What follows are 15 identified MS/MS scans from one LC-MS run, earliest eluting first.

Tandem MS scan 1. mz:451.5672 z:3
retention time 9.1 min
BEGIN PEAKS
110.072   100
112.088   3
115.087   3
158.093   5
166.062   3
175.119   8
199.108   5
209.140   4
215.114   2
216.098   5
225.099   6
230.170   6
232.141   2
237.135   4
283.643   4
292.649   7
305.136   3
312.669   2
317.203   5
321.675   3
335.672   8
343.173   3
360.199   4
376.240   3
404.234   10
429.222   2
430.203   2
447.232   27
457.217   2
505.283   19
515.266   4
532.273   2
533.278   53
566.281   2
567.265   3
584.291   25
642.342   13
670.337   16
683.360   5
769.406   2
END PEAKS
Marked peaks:
175.119  y1 +R
232.141  y2 +G
360.199  y3 +Q
447.232  y4 +S
584.291  y5 +H
292.649  y5++
683.360  y6 +V
317.203  b1 +(tmt)-S
404.234  b2 +S
533.278  b3 +E
670.337  b4 +H
335.672  b4++
769.406  b5 +V
158.093  y1-NH3
215.114  y2-NH3
343.173  y3-NH3
429.222  y4-H2O
430.203  y4-NH3
566.281  y5-H2O
567.265  y5-NH3
283.643  y5-H2O++
515.266  b3-H2O
376.240  a2
505.283  a3
642.342  a4
209.140  internal-HV-CO
216.098  internal-SQ
225.099  internal-HS
237.135  internal-HV
110.072  immonium H
112.088  immonium R-NH3
230.170  whole tag
Call: (tmt)-SSEHVHSQGR - 99%
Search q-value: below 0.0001 | Protein match: ER membrane protein complex subunit 1 (Emc1, Q8C7X2) | Species: Mus musculus | Precursor neutral mass: 1351.680 Da

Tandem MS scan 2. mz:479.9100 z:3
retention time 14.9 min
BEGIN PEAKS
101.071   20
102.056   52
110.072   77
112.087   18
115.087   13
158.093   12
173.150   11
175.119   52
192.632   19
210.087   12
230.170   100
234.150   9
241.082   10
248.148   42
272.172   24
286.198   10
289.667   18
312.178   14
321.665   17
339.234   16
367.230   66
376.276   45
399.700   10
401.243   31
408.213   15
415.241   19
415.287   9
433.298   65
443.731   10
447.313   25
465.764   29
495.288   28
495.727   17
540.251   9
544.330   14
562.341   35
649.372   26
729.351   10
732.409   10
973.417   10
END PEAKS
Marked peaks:
376.276  y1 +K(tmt)
433.298  y2 +G
562.341  y3 +E
649.372  y4 +S
367.230  b1 +(tmt)-H
495.288  b2 +Q
248.148  b2++
321.665  b3++ +M(ox)
415.287  y2-H2O
544.330  y3-H2O
732.409  y5-CH4SO
339.234  a1
101.071  immonium Q
102.056  immonium E
110.072  immonium H
230.170  whole tag
Call: (tmt)-HQM(ox)M(ox)SEGK(tmt) - 90%
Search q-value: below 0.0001 | Protein match: Titin (Ttn, A2ASS6) | Species: Mus musculus | Precursor neutral mass: 1436.708 Da

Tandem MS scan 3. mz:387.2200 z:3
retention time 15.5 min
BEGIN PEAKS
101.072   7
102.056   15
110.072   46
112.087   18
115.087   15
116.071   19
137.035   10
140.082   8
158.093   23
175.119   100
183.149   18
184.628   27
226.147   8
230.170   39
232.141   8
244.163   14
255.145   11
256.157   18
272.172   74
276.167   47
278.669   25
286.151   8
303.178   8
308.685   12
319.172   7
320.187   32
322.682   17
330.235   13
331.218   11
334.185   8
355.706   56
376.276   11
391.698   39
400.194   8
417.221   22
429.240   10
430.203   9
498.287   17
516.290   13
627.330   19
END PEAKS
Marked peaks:
175.119  y1 +R
303.178  y2 +Q
417.221  y3 +N
516.290  y4 +V
322.682  b3++ +(tmt)-REE
429.240  b5++ +VN
158.093  y1-NH3
286.151  y2-NH3
400.194  y3-NH3
498.287  b2-NH3
627.330  b3-NH3
101.072  immonium Q
102.056  immonium E
112.087  immonium R-NH3
230.170  whole tag
Call: (tmt)-REEVNQR - 98%
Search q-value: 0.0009 | Protein match: Nuclear receptor-binding protein (Nrbp1, Q99J45) | Species: Mus musculus | Precursor neutral mass: 1158.638 Da

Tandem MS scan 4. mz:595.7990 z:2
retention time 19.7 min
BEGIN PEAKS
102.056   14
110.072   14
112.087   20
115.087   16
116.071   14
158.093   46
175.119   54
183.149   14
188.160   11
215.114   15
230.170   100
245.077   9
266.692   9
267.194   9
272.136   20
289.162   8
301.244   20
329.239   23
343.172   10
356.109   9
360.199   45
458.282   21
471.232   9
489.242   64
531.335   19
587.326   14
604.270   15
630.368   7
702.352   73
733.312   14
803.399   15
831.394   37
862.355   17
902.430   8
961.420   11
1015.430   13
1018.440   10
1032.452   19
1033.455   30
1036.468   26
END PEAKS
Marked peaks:
175.119  y1 +R
289.162  y3 +GG
360.199  y4 +A
489.242  y5 +E
604.270  y6 +D
733.312  y7 +E
862.355  y8 +E
329.239  b1 +(tmt)-V
458.282  b2 +E
587.326  b3 +E
702.352  b4 +D
831.394  b5 +E
902.430  b6 +A
158.093  y1-NH3
215.114  y2-NH3
272.136  y3-NH3
343.172  y4-NH3
471.232  y5-H2O
301.244  a1
803.399  a5
245.077  internal-ED
102.056  immonium E
112.087  immonium R-NH3
230.170  whole tag
Call: (tmt)-VEEDEAGGR - 99%
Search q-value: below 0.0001 | Protein match: Ubiquitin recognition factor in ER-associated degradation protein 1 (Ufd1, P70362) | Species: Mus musculus | Precursor neutral mass: 1189.583 Da

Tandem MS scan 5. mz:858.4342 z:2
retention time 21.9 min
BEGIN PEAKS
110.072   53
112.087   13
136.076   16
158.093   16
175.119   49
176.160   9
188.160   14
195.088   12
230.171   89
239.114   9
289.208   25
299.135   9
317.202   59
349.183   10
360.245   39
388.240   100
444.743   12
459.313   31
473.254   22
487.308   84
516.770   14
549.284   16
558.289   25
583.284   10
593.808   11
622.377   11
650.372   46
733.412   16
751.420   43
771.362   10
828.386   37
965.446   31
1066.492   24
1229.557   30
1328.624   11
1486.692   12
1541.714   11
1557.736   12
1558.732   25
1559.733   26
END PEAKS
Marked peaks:
175.119  y1 +R
349.183  y3 +SS
583.284  y5 +AY
771.362  y7 +ST
828.386  y8 +G
965.446  y9 +H
1066.492  y10 +T
1229.557  y11 +Y
1328.624  y12 +V
317.202  b1 +(tmt)-S
388.240  b2 +A
487.308  b3 +V
650.372  b4 +Y
751.420  b5 +T
473.254  b7++ +HG
516.770  b8++ +S
158.093  y1-NH3
733.412  b5-H2O
558.289  b9-H2O++
593.808  b10-H2O++
289.208  a1
360.245  a2
459.313  a3
622.377  a4
195.088  internal-HG
239.114  internal-TH
110.072  immonium H
112.087  immonium R-NH3
136.076  immonium Y
230.171  whole tag
Call: (tmt)-SAVYTHGSTAYSSR - 99%
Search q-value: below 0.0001 | Protein match: Myomesin-1 (Myom1, Q62234) | Species: Mus musculus | Precursor neutral mass: 1714.854 Da

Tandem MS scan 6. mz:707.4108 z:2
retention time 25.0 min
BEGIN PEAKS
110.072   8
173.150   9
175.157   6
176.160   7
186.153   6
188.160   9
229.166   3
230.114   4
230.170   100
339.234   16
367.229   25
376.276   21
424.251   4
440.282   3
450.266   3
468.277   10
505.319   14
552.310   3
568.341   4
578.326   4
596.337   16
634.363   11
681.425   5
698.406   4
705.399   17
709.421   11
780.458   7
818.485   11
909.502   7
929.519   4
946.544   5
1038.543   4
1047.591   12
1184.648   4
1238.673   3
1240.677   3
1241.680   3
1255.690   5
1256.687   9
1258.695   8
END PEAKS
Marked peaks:
376.276  y1 +K(tmt)
505.319  y2 +E
634.363  y3 +E
705.399  y4 +A
818.485  y5 +L
946.544  y6 +Q
1047.591  y7 +T
367.229  b1 +(tmt)-H
468.277  b2 +T
596.337  b3 +Q
709.421  b4 +L
780.458  b5 +A
909.502  b6 +E
1038.543  b7 +E
929.519  y6-NH3
450.266  b2-H2O
578.326  b3-H2O
339.234  a1
440.282  a2
568.341  a3
681.425  a4
698.406  parent-H2O++
230.114  internal-TQ
110.072  immonium H
230.170  whole tag
Call: (tmt)-HTQLAEEK(tmt) - 99%
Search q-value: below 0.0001 | Protein match: Myosin-11 (Myh11, O08638) | Species: Mus musculus | Precursor neutral mass: 1412.807 Da

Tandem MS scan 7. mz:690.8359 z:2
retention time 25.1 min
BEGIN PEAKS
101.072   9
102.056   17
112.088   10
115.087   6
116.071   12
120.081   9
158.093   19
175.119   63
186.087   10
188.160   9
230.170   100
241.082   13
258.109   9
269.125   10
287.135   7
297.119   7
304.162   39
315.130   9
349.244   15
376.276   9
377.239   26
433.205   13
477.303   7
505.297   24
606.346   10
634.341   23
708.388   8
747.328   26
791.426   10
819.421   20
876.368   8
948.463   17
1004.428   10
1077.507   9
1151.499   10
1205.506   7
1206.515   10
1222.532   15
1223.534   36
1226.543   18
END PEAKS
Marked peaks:
175.119  y1 +R
304.162  y2 +E
433.205  y3 +E
747.328  y6 +GQE
876.368  y7 +E
1004.428  y8 +Q
377.239  b1 +(tmt)-F
505.297  b2 +Q
634.341  b3 +E
819.421  b5 +GQ
948.463  b6 +E
1077.507  b7 +E
158.093  y1-NH3
287.135  y2-NH3
349.244  a1
477.303  a2
606.346  a3
791.426  a5
186.087  internal-GQ
258.109  internal-QE
297.119  internal-QEG-H2O
315.130  internal-QEG
101.072  immonium Q
102.056  immonium E
112.088  immonium R-NH3
120.081  immonium F
230.170  whole tag
Call: (tmt)-FQEGQEEER - 99%
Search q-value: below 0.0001 | Protein match: Coagulation factor XIII A chain (F13a1, Q8BH61) | Species: Mus musculus | Precursor neutral mass: 1379.657 Da

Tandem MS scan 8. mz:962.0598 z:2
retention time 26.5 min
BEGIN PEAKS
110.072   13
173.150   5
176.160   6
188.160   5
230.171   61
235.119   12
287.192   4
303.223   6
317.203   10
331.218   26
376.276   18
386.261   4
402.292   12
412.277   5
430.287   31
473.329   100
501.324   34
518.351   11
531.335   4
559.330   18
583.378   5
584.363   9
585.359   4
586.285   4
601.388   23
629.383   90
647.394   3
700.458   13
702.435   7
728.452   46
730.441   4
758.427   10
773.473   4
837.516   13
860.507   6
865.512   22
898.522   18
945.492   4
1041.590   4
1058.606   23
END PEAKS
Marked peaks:
376.276  y1 +K(tmt)
473.329  y2 +P
601.388  y3 +Q
702.435  y4 +T
773.473  y5 +A
860.507  y6 +S
1058.606  y8 +PT
331.218  b1 +(tmt)-T
430.287  b2 +V
501.324  b3 +A
629.383  b4 +Q
728.452  b5 +V
865.512  b6 +H
583.378  y3-H2O
584.363  y3-NH3
1041.590  y8-NH3
412.277  b2-H2O
303.223  a1
402.292  a2
700.458  a5
837.516  a6
235.119  internal-HP
586.285  internal-PTSATQ
110.072  immonium H
230.171  whole tag
Call: (tmt)-TVAQVHPTSATQPK(tmt) - 99%
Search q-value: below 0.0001 | Protein match: A-kinase anchor protein 1, mitochondrial (Akap1, O08715) | Species: Mus musculus | Precursor neutral mass: 1922.105 Da

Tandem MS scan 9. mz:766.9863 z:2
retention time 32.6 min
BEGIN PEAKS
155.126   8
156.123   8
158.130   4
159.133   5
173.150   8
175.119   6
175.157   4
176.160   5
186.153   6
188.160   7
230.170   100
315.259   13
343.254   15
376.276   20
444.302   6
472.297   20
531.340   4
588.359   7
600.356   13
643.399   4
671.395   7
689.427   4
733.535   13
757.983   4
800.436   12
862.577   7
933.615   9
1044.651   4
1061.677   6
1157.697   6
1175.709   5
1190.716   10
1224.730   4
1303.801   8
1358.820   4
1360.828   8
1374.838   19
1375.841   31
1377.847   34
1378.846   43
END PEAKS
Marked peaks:
376.276  y1 +K(tmt)
733.535  y2 +K(tmt)
862.577  y3 +E
933.615  y4 +A
1061.677  y5 +Q
531.340  y5++
1190.716  y6 +E
343.254  b1 +(tmt)-L
472.297  b2 +E
600.356  b3 +Q
671.395  b4 +A
800.436  b5 +E
1157.697  b6 +K(tmt)
1044.651  y5-NH3
315.259  a1
444.302  a2
643.399  a4
757.983  parent-H2O++
230.170  whole tag
Call: (tmt)-LEQAEK(tmt)K(tmt) - 99%
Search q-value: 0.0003 | Protein match: Tropomyosin beta chain (Tpm2, P58774) | Species: Mus musculus | Precursor neutral mass: 1531.958 Da

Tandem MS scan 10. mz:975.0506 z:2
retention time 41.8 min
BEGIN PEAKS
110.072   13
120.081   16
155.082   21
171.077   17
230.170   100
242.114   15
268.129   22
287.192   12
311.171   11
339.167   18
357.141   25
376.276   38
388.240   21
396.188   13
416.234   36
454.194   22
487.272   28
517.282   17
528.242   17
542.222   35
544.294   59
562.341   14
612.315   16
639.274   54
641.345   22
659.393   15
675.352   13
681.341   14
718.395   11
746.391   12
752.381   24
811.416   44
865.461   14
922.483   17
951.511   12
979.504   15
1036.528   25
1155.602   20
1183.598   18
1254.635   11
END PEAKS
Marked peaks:
376.276  y1 +K(tmt)
681.341  b4
752.381  b5 +A
865.461  b6 +L
922.483  b7 +G
1254.635  b10-H2O
110.072  immonium H
230.170  whole tag
Call: (tmt)-YSNSALGHVNSTIK(tmt) - 90%
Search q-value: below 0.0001 | Protein match: Reticulon-4 (Rtn4, Q99P72) | Species: Mus musculus | Precursor neutral mass: 1948.087 Da

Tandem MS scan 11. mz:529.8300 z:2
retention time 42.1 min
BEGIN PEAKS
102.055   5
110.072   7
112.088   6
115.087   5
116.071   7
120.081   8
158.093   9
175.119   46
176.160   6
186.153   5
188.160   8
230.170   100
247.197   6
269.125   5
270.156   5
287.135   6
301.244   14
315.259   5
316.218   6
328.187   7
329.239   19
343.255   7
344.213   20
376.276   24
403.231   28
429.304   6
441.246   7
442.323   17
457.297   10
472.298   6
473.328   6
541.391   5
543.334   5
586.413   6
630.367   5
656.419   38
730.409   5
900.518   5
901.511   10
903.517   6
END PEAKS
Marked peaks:
175.119  y1 +R
403.231  y3 +VE
730.409  y6 +LVD
329.239  b1 +(tmt)-V
442.323  b2 +L
541.391  b3 +V
656.419  b4 +D
158.093  y1-NH3
287.135  y2-NH3
301.244  a1
328.187  internal-LVD
102.055  immonium E
112.088  immonium R-NH3
230.170  whole tag
Call: (tmt)-VLVDVER - 90%
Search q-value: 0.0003 | Protein match: U1 small nuclear ribonucleoprotein 70 kDa (Snrnp70, Q62376) | Species: Mus musculus | Precursor neutral mass: 1057.645 Da

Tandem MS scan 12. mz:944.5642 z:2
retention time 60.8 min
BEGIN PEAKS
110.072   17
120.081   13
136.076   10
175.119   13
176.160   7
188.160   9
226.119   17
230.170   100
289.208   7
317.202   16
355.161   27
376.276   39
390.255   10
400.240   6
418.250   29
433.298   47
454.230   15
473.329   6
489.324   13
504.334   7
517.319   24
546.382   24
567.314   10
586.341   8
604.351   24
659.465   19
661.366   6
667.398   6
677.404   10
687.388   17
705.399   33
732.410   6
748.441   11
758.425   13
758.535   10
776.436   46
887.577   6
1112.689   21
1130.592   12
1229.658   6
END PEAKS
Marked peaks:
376.276  y1 +K(tmt)
433.298  y2 +G
546.382  y3 +I
659.465  y4 +L
758.535  y5 +V
887.577  y6 +E
1112.689  y8 +PQ
317.202  b1 +(tmt)-S
418.250  b2 +T
517.319  b3 +V
604.351  b4 +S
705.399  b5 +T
776.436  b6 +A
1130.592  b9 +PQE
1229.658  b10 +V
677.404  y11-H2O++
400.240  b2-H2O
586.341  b4-H2O
687.388  b5-H2O
758.425  b6-H2O
289.208  a1
390.255  a2
489.324  a3
748.441  a6
226.119  internal-PQ
355.161  internal-PQE
454.230  internal-PQEV
567.314  internal-PQEVL
230.170  whole tag
Call: (tmt)-STVSTAPQEVLIGK(tmt) - 99%
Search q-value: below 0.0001 | Protein match: SRSF protein kinase 3 (Srpk3, Q9Z0G2) | Species: Mus musculus | Precursor neutral mass: 1887.114 Da

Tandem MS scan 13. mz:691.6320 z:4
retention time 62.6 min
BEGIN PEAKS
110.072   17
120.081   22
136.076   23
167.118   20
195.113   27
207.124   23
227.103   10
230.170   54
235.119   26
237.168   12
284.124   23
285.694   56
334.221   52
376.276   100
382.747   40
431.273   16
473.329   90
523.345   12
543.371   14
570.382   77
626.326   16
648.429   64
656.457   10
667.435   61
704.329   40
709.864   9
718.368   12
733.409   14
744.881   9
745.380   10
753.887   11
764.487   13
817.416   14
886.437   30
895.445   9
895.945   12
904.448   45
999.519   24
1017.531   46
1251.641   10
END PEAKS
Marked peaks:
376.276  y1 +K(tmt)
473.329  y2 +P
237.168  y2++
570.382  y3 +P
285.694  y3++
667.435  y4 +P
334.221  y4++
764.487  y5 +P
382.747  y5++
431.273  y6++ +P
704.329  b4
817.416  b5 +L
904.448  b6 +S
1017.531  b7 +L
1251.641  b9 +PH
626.326  b9++
718.368  b11++ +PS
753.887  b12++ +A
895.445  b15++ +PEG
886.437  b6-H2O
999.519  b7-H2O
744.881  b12-H2O++
167.118  internal-PP-CO
195.113  internal-PP
207.124  internal-PH-CO
227.103  internal-PE
235.119  internal-PH
284.124  internal-PEG
110.072  immonium H
230.170  whole tag
745.380  b12-H2O++ iso1
895.945  b15++ iso1
Call: (tmt)-TEEDLSLPHPSAPEGLPPPPPK(tmt) - 99%
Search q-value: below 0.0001 | Protein match: Xin actin-binding repeat-containing protein 1 (Xirp1, O70373) | Species: Mus musculus | Precursor neutral mass: 2762.499 Da

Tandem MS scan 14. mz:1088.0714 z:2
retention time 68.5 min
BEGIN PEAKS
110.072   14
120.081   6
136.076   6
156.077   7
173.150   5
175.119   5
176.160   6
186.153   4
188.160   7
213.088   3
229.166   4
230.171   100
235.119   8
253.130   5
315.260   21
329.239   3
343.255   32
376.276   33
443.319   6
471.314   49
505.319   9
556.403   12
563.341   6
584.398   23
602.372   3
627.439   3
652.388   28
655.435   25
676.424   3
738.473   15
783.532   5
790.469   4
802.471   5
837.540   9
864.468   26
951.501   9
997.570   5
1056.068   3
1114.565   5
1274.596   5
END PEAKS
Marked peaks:
376.276  y1 +K(tmt)
505.319  y2 +E
652.388  y3 +F
864.468  y5 +PD
951.501  y6 +S
1114.565  y7 +Y
1274.596  y8 +C(cam)
343.255  b1 +(tmt)-I
471.314  b2 +Q
584.398  b3 +L
655.435  b4 +A
802.471  b5 +M(ox)
738.473  b5-CH4SO
837.540  b6-CH4SO
997.570  b7-CH4SO
315.260  a1
443.319  a2
556.403  a3
627.439  a4
1056.068  parent-CH4SO++
213.088  internal-PD
120.081  immonium F
136.076  immonium Y
230.171  whole tag
Call: (tmt)-IQLAM(ox)VC(cam)YSPDFEK(tmt) - 99%
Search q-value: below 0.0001 | Protein match: Glutathione S-transferase Mu 2 (Gstm2, P15626) | Species: Mus musculus | Precursor neutral mass: 2174.128 Da

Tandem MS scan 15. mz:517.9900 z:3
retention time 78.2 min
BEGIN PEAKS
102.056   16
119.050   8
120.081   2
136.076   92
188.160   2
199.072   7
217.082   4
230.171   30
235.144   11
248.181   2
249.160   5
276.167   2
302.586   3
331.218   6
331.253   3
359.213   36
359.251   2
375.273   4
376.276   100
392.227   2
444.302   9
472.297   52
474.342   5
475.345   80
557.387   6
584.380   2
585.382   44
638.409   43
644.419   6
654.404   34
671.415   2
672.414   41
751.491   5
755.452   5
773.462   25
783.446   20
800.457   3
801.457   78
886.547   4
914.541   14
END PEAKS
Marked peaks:
376.276  y1 +K(tmt)
475.345  y2 +V
638.409  y3 +Y
751.491  y4 +L
359.213  b1 +(tmt)-E
472.297  b2 +L
585.382  b3 +L
672.414  b4 +S
801.457  b5 +E
914.541  b6 +L
359.251  y1-NH3
654.404  b4-H2O
783.446  b5-H2O
331.218  a1
444.302  a2
557.387  a3
644.419  a4
773.462  a5
886.547  a6
199.072  internal-SE-H2O
217.082  internal-SE
102.056  immonium E
136.076  immonium Y
230.171  whole tag
Call: (tmt)-ELLSELYVK(tmt) - 90%
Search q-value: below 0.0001 | Protein match: Phosphorylase b kinase regulatory subunit alpha, skeletal muscle isoform (Phka1, P18826) | Species: Mus musculus | Precursor neutral mass: 1550.948 Da

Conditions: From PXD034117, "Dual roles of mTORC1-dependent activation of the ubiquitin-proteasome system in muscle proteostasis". The analysed material came from Mus musculus. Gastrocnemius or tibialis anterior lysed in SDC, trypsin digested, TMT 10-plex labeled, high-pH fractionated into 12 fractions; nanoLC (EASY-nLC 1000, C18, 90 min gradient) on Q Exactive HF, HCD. Sample conditions: material: skeletal muscle. Peptides were produced with trypsin as the protease. The data come from Q Exactive HF.